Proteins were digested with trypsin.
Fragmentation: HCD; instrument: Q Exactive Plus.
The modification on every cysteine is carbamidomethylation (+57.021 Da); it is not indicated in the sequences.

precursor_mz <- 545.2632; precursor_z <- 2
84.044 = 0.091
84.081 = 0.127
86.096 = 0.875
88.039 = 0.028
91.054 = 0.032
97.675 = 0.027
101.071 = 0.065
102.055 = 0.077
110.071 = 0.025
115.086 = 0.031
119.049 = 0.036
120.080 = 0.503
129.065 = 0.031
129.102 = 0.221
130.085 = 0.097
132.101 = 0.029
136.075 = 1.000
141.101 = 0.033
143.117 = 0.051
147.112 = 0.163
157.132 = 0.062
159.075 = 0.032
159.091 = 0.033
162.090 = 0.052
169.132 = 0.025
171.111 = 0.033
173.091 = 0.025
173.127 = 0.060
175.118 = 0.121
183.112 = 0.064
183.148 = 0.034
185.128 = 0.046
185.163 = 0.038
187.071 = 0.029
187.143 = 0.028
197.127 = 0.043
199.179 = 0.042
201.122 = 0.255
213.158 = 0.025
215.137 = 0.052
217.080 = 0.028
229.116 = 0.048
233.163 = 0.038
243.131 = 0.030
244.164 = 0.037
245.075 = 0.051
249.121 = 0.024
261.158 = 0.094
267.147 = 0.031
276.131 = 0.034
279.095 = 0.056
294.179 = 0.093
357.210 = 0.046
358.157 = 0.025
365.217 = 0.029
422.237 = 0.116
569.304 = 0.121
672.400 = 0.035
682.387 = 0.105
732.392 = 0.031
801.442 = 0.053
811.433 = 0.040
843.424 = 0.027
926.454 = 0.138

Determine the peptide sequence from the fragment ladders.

Given a precursor m/z of 545.2632 and a charge of 2+, the neutral mass equals 1088.512 Da.

The y-ion series, read from the C-terminus, with a start of 19.018 (water plus a proton):
y1 147.112: +128.094 = K
y2 294.179: +147.067 = F
y3 365.217: +71.038 = A
y4 422.237: +57.020 = G
y5 569.304: +147.067 = F
y6 682.387: +113.083 = L/I
y7 811.433: +129.046 = E
y8 926.454: +115.021 = tentatively D
From the end of the y ladder to the whole peptide (MH+): 163.07 = Y

Reading, N- to C-terminus: Y[gap 115.021]ELFGAFK (unresolved stretches are given as masses). Any L could be I.

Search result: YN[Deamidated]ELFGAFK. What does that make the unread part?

N[Deamidated] weighs 115.027, for the gap of 115.021.
Total: 1088.518 Da calculated, 1088.512 Da from the precursor.

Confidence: high
What each peak is:
mz,ion
84.044,imm(E-H2O)
84.081,imm(K-NH3)
86.096,imm(L/I)
101.071,int(GA-CO)
102.055,imm(E)
120.080,imm(F)
129.065,int(GA)
129.102,y_1-H2O
130.085,y_1-NH3
136.075,imm(Y)
147.112,y_1
215.137,int(EL-CO)
217.080,int(N[Deamidated]E-CO)
233.163,int(LF-CO)
243.131,int(EL)
245.075,int(N[Deamidated]E)
261.158,int(LF)
276.131,int(FGA)
279.095,b_2
294.179,y_2
358.157,int(N[Deamidated]EL)
365.217,y_3
422.237,y_4
569.304,y_5
682.387,y_6
811.433,y_7
926.454,y_8